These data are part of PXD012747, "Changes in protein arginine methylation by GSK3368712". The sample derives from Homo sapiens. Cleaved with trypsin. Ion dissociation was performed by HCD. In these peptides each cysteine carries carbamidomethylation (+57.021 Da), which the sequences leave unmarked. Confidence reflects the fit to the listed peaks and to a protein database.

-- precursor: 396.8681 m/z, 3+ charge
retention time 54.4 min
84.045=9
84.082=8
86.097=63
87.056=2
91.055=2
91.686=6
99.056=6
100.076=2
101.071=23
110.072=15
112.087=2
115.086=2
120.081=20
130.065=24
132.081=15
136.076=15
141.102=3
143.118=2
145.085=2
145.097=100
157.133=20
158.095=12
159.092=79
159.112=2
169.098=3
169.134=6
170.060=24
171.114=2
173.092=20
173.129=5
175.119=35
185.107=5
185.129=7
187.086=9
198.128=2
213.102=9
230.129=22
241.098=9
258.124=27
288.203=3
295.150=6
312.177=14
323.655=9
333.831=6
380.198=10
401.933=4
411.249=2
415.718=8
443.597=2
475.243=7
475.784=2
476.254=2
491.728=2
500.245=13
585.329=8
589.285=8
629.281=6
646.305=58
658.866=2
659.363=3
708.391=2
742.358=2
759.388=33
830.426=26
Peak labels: 145.097 (a2) | 159.092 (immonium W) | 86.097 (immonium L/I) | 646.305 (y5) | 175.119 (y1) | 759.388 (y6) | 258.124 (internal AW) | 830.426 (y7) | 230.129 (internal AW-CO) | 157.133 (internal AL-CO) | 173.092 (b2) | 136.076 (immonium Y) | 110.072 (immonium H) | 312.177 (y2) | 500.245 (y8-NH3^2) | 158.095 (y1-NH3) | 380.198 (y6^2) | 323.655 (y5^2) | 589.285 (y4) | 415.718 (y7^2) | 475.243 (y3) | 185.129 (internal AL) | 629.281 (y5-NH3) | 295.150 (y4^2) | 112.087 (immonium R-NH3) | 87.056 (immonium N) | 742.358 (y6-NH3) | 143.118 (internal LG-CO) | 171.114 (internal LG)
Possible sequences: {"TAWALGNYHR": "99%"}
PTMs: none | Elemental formula: C54H77N17O14 | Theoretical neutral mass: 1187.5836 Da | Error: -0.9 ppm | Cleavages seen: 8 of 9 | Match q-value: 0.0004 | Protein match: Leukocyte receptor cluster member 8 (LENG8, Q96PV6) | Protein positions: 704-713 | Taxon: Homo sapiens | Precursor neutral mass: 1187.582 Da | Residues the ladder does not order: T1-A2